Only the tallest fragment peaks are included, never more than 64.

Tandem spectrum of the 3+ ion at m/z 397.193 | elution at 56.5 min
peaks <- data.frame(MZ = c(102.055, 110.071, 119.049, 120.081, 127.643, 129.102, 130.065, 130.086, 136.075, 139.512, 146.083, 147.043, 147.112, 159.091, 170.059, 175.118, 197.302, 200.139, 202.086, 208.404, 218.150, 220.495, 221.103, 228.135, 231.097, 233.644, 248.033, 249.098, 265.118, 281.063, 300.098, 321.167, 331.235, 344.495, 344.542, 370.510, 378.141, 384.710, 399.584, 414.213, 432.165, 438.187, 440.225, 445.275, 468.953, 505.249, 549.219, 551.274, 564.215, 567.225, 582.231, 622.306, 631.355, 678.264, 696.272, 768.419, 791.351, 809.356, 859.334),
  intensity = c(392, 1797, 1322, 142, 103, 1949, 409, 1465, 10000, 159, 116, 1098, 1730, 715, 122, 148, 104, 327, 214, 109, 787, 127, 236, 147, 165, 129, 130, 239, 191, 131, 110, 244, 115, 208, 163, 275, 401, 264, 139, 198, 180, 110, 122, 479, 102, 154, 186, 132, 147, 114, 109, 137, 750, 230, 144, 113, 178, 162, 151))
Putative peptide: YEEHWNLAK (prob. 0.99)
Modifications: none
Calculated mass: 1188.5564 Da
Explained intensity: 72%
Backbone bonds with an ion: 6 of 8
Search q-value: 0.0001
Source protein: Phenylalanine--tRNA ligase beta subunit (pheT, Q8XE32)
Residues whose order the peaks leave open: Y1-E3
Ion assignments: 136.075 is immonium Y, 129.102 is y1-H2O, 110.071 is immonium H, 147.112 is y1, 130.086 is y1-NH3, 218.150 is y2, 631.355 is y5, 159.091 is immonium W, 445.275 is y4, 102.055 is immonium E, 200.139 is y2-H2O, 384.710 is y6 2+, 414.213 is internal WNL, 265.118 is a2, 859.334 is b6, 228.135 is internal NL, 551.274 is internal HWNL, 440.225 is y7-H2O 2+, 331.235 is y3, 768.419 is y6, 438.187 is internal HWN, 582.231 is internal EEHW

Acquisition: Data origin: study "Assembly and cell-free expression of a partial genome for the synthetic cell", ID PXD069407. Sample conditions: material: cell-free expression reaction (PURE system); time: 16 h at 37 °C; extract: tryptic digest. The protease here was trypsin. The experiment used Q Exactive as its mass spectrometer.